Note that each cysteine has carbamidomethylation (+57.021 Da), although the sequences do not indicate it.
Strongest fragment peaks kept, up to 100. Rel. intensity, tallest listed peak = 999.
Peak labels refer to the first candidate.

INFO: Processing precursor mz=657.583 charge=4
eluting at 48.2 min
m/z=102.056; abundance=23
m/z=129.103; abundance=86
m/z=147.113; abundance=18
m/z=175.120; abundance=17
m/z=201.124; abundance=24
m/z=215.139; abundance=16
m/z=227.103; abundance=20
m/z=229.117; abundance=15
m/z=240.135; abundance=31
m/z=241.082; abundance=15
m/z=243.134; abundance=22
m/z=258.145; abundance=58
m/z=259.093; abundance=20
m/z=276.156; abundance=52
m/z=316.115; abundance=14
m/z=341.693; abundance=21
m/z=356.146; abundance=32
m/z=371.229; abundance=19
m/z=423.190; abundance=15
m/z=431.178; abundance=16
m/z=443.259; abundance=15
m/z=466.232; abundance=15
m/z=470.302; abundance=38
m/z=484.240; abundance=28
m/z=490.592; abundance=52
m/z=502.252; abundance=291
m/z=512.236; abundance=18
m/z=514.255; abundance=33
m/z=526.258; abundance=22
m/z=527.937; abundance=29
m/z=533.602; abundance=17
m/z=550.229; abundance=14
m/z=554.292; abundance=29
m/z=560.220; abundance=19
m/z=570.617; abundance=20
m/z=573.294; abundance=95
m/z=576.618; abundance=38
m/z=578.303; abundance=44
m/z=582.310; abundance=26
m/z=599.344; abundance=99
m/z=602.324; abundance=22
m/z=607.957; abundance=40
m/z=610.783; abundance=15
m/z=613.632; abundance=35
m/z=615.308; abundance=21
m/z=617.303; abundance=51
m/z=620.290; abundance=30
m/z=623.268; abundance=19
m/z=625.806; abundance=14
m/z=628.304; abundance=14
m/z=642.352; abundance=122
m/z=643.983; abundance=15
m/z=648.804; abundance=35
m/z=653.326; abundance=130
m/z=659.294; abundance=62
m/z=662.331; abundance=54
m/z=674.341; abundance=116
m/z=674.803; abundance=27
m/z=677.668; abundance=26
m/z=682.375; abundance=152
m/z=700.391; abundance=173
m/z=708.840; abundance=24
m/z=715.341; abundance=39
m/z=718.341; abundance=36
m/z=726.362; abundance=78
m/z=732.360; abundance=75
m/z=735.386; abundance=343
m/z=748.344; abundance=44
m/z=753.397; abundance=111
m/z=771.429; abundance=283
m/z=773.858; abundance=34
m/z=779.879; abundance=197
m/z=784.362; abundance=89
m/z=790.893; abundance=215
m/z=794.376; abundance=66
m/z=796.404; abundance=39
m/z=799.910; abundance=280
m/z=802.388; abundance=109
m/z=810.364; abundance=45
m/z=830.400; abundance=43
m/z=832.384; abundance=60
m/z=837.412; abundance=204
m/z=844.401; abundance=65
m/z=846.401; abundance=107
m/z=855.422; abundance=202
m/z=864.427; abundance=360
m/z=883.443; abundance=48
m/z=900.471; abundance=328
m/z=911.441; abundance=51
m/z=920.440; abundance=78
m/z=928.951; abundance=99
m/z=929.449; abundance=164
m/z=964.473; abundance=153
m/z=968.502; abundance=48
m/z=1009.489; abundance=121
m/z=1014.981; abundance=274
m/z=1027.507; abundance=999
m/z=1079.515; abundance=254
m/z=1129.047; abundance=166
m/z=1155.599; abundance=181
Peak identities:
ion	m/z
Imm-E	102.056
y1-H2O+	129.103
y1+	147.113
int(EV-CO)	201.124
int(LE-CO)	215.139
int(PE)	227.103
int(EV)	229.117
int(EE-H2O)	241.082
int(LE)	243.134
y2-H2O+	258.145
int(EE)	259.093
y2+	276.156
int(EEG)	316.115
b6-H2O++	341.693
int(PEE)	356.146
b3+	371.229
int(ETAE)	431.178
int(GEKK)	443.259
b4+	470.302
y4-H2O+	484.240
y13+++	490.592
y4+	502.252
y9++	514.255
y14+++	533.602
y5+	573.294
y15+++	576.618
y10++	578.303
b5-NH3+	582.310
b5+	599.344
y11++	642.352
p-NH3++++	653.326
y6+	674.341
b6-H2O+	682.375
b6+	700.391
y13++	735.386
b7+	771.429
y14-H2O++	790.893
y14++	799.910
y7+	802.388
y15-H2O++	855.422
y15++	864.427
b8-NH3+	883.443
b8+	900.471
y16-NH3++	920.440
y16++	928.951
y16++ iso1	929.449
y17++	964.473
b17-H2O++	968.502
y9-H2O+	1009.489
y18++	1014.981
y9+	1027.507
y19++	1079.515
y20++	1129.047
y10+	1155.599
Sequence: KLEVETAEEEGEKKPQQTAPEEK
Confidence: 99%
Modified residues: none
Elemental formula: C111H183N29O44
Backbone bonds with an ion: 17 of 22
Species: Toxoplasma gondii
Observed mass: 2626.303 Da

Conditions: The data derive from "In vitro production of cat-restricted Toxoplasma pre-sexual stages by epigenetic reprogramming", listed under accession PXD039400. Species listed for the study: Homo sapiens and Toxoplasma gondii RH. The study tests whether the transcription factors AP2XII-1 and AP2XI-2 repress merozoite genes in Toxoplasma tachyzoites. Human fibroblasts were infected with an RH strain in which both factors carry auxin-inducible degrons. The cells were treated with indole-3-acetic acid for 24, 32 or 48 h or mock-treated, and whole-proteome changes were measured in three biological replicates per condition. Sample details: strain: RH AP2XII-1 mAID / AP2XI-2 mAID; material: infected human foreskin fibroblast cells; genotype: AP2XII-1 and AP2XI-2 conditional double knockdown (auxin-inducible degron); treatment: indole-3-acetic acid (AP2 depletion); time: 48 h; medium: DMEM with 10% fetal bovine serum. Peptides were produced with trypsin as the protease. Instrument | Q Exactive HF.